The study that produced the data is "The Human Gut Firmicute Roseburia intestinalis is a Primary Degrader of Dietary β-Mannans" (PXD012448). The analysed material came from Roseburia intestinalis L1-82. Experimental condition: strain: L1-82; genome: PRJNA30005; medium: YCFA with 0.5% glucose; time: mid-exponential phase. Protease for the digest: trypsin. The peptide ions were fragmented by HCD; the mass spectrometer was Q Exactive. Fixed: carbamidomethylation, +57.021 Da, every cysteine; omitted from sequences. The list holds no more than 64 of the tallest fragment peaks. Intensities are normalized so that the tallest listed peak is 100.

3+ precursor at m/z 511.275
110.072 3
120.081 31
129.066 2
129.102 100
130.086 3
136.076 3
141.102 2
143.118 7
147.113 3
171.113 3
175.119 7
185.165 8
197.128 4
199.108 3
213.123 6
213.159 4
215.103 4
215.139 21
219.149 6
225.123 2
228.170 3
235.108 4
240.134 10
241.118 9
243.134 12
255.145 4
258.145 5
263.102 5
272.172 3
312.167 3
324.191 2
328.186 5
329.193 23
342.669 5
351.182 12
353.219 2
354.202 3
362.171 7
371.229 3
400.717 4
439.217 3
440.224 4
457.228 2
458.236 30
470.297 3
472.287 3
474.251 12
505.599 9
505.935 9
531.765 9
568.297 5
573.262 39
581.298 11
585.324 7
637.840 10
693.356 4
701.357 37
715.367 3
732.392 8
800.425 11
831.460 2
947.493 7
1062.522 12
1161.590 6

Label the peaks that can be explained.
573.262 [y(5)], 701.357 [y(6)], 120.081 [imm F], 458.236 [y(4)], 329.193 [y(3)], 215.139 [internal EI-CO], 474.251 [y(8)^2], 351.182 [y(6)^2], 1062.522 [y(9)], 243.134 [internal EI], 581.298 [y(10)^2], 800.425 [y(7)], 240.134 [b(2)-H2O], 637.840 [y(11)^2], 241.118 [b(2)-NH3], 505.935 [parent-NH3^3 M+1], 505.599 [parent-NH3^3], 531.765 [y(9)^2], 185.165 [internal IV-CO], 732.392 [b(6)], 585.324 [b(5)], 175.119 [y(1)], 947.493 [y(8)], 362.171 [internal VDF], 1161.590 [y(10)], 258.145 [b(2)], 568.297 [b(5)-NH3], 342.669 [y(6)-NH3^2], 328.186 [internal IVD], 263.102 [internal DF], 235.108 [internal DF-CO], 215.103 [internal VD], 400.717 [y(7)^2], 213.159 [internal IV], 693.356 [y(12)-H2O^2], 440.224 [y(4)-H2O], 255.145 [y(2)-NH3], 272.172 [y(2)], 228.170 [internal VK], 354.202 [b(3)-NH3], 470.297 [b(4)], 371.229 [b(3)], 715.367 [b(6)-NH3], 312.167 [y(3)-NH3], 225.123 [internal EI-H2O], 353.219 [b(3)-H2O], 457.228 [internal EIVD], 831.460 [b(7)]

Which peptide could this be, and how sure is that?
KEIVDFVKDEGPR - high, 99%

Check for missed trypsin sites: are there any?
Missed sites: 2, after K1 and K8.

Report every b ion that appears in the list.
b2, b3, b4, b5, b6 and b7.

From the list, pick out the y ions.
y1, y2, y3, y4, y5, y6, y7, y8, y9, y10 and y11.

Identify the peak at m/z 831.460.
m/z 831.460 is b(7): the first 7 residues (KEIVDFV), charge 1+.